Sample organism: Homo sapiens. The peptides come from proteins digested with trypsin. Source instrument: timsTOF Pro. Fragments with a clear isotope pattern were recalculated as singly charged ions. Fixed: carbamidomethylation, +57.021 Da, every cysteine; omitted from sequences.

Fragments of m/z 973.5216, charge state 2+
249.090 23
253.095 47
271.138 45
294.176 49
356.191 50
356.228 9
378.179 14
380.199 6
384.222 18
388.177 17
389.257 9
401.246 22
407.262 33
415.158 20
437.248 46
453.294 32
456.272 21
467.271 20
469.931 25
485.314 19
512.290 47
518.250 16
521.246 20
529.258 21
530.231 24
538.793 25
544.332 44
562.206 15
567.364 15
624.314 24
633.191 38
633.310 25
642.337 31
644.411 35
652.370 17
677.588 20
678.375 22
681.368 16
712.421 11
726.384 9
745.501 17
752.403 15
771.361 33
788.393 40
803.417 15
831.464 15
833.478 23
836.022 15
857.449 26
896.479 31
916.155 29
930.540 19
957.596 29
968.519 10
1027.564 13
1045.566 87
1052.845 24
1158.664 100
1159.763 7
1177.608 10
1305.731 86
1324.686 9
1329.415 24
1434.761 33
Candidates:
1. GVNLQEFLN(deam)VTSVHLFK (99%)
Mods: deamidation on N9
Theoretical neutral mass: 1945.0309 Da
Precursor error: -1.2 ppm
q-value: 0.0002
Protein: Coagulation factor XIII A chain (F13A1, P00488)
Position in protein: 39-55
Interpreted peaks: 294.176 y(2) | 407.262 y(3) | 544.332 y(4) | 831.464 y(7) | 930.540 y(8) | 1045.566 y(9) | 1158.664 y(10) | 1305.731 y(11) | 1434.761 y(12) | 271.138 b(3) | 384.222 b(4) | 512.290 b(5) | 788.393 b(7) | 389.257 y(3)-H2O | 712.421 y(6)-H2O | 1027.564 y(9)-H2O | 771.361 b(7)-NH3 | 356.228 a(4) | 356.191 int(NLQ) | 437.248 int(SVHL)